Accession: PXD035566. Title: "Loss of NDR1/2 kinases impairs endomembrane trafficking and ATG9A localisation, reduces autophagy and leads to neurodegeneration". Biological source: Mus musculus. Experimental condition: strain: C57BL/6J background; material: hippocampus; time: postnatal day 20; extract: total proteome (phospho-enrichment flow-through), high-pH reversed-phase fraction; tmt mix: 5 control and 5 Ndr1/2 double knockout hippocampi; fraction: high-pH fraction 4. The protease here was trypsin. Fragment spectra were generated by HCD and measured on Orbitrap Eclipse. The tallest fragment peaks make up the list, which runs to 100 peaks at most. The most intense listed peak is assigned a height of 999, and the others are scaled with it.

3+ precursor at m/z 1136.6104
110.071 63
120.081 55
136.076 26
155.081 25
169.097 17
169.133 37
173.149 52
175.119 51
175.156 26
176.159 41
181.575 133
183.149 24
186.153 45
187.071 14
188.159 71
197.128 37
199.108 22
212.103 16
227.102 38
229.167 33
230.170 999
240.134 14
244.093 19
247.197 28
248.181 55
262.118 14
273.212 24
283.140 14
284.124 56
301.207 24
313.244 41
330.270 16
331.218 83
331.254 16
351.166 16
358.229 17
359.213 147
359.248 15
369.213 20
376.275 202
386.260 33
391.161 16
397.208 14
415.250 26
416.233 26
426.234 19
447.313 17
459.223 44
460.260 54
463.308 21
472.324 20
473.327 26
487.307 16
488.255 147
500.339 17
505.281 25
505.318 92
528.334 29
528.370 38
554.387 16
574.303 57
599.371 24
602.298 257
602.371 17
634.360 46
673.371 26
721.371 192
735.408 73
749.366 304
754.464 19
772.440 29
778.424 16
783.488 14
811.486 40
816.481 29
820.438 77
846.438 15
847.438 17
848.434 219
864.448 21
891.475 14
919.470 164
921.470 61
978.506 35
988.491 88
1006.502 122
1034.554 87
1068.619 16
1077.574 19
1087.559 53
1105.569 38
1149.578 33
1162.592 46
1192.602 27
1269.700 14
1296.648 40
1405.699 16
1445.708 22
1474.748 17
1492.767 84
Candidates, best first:
1. (tmt)-EENFVASVGPEGIK(tmt)PVFDLGETEEK(tmt) | 99%
Formula: C145[13C]12H246N31[15N]3O49
Precursor mass error: -0.7 ppm
Explained intensity: 76%
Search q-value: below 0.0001
Residues whose order the peaks leave open: P10-G12, I13-K14, P15-V16
What each peak is: 376.275 [y(1)], 505.318 [y(2)], 634.360 [y(3)], 735.408 [y(4)], 864.448 [y(5)], 921.470 [y(6)], 1034.554 [y(7)], 1149.578 [y(8)], 1296.648 [y(9)], 1492.767 [y(11)], 359.213 [b(1)], 488.255 [b(2)], 602.298 [b(3)], 749.366 [b(4)], 848.434 [b(5)], 919.470 [b(6)], 1006.502 [b(7)], 1105.569 [b(8)], 1162.592 [b(9)], 1445.708 [b(12)], 359.248 [y(1)-NH3], 487.307 [y(2)-H2O], 846.438 [y(5)-H2O], 1474.748 [y(11)-H2O], 988.491 [b(7)-H2O], 1087.559 [b(8)-H2O], 331.218 [a(1)], 460.260 [a(2)], 574.303 [a(3)], 721.371 [a(4)], 820.438 [a(5)], 891.475 [a(6)], 978.506 [a(7)], 1077.574 [a(8)], 155.081 [int. GP], 169.133 [int. PV-CO], 187.071 [int. EG], 197.128 [int. PV], 199.108 [int. PE-CO], 227.102 [int. PE], 244.093 [int. EN], 262.118 [int. NF], 284.124 [int. GPE], 391.161 [int. ENF], 397.208 [int. PEGI], 459.223 [int. PVFD], 528.370 [int. GIK(tmt)], 554.387 [int. K(tmt)PV], 754.464 [int. PEGIK(tmt)], 120.081 [F immonium], 230.170 [cleaved tag]